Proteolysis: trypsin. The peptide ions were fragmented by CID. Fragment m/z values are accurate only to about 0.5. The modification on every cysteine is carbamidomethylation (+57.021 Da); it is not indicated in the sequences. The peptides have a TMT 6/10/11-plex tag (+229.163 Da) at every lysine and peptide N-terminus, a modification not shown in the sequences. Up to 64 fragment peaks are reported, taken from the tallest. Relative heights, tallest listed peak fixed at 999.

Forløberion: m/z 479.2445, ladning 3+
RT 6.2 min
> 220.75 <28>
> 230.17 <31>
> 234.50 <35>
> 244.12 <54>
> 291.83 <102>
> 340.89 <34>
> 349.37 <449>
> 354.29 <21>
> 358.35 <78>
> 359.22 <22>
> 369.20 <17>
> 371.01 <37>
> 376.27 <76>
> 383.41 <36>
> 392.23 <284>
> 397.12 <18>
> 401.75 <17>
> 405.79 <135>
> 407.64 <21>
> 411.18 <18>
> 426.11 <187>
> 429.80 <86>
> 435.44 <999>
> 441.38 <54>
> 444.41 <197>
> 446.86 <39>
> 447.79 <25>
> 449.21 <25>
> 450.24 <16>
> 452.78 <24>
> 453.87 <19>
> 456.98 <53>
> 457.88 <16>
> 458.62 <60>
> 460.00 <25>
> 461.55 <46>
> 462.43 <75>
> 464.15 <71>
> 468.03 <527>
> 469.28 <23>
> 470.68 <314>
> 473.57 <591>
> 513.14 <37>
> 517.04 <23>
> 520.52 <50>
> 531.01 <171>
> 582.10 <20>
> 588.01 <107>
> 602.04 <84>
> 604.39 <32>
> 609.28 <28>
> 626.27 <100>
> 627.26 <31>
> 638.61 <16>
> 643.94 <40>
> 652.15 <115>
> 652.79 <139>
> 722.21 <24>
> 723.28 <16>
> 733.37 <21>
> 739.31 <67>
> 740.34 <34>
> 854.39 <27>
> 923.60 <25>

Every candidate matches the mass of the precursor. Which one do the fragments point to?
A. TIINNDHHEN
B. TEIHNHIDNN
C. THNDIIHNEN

It's C: THNDIIHNEN.

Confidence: 99%
Fragment annotation: 244.12 is y2-H2O, 291.83 is b3^2, 349.37 is b4^2, 376.27 is y3, 392.23 is b8^3, 405.79 is b5^2, 435.44 is b9^3, 462.43 is b6^2, 468.03 is b2, 473.57 is parent-H2O^3, 513.14 is y4, 531.01 is b7^2, 588.01 is b8^2, 626.27 is y5, 627.26 is y5 iso1, 652.79 is b9^2, 739.31 is y6, 740.34 is y6 iso1, 854.39 is y7, 923.60 is b6